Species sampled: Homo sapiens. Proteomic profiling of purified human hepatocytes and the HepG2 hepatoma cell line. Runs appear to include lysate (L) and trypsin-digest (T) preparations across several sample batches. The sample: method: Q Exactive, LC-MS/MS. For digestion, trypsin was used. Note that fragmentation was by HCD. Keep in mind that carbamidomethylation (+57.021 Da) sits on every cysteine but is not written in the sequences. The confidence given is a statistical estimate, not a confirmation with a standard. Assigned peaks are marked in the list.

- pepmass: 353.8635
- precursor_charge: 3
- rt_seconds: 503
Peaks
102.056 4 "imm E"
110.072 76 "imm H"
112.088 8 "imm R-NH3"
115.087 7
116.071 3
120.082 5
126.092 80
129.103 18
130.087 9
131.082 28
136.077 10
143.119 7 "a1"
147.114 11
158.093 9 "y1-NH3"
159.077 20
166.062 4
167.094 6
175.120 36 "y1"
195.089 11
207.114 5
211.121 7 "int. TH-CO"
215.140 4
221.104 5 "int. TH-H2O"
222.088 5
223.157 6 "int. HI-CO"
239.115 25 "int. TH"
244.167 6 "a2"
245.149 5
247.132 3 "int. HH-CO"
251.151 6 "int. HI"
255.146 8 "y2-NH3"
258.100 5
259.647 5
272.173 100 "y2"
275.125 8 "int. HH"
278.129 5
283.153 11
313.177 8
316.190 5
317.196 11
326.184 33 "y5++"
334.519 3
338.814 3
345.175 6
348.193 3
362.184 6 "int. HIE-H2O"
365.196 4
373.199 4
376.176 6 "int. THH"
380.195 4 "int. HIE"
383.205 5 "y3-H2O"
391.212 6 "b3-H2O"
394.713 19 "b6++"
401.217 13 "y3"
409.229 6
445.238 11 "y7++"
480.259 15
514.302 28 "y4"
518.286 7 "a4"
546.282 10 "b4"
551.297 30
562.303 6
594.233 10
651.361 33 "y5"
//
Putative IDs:
1) [Acetyl]-KTHHIEPR	secure, 99%
Modifications: acetylation on the N-terminus
Chemical formula: C46H74N16O13
Monoisotopic mass: 1058.5621 Da
Backbone bonds with an ion: 6 of 7
Species: Homo sapiens
Neutral mass: 1058.569 Da
Order taken from the database: T2-H3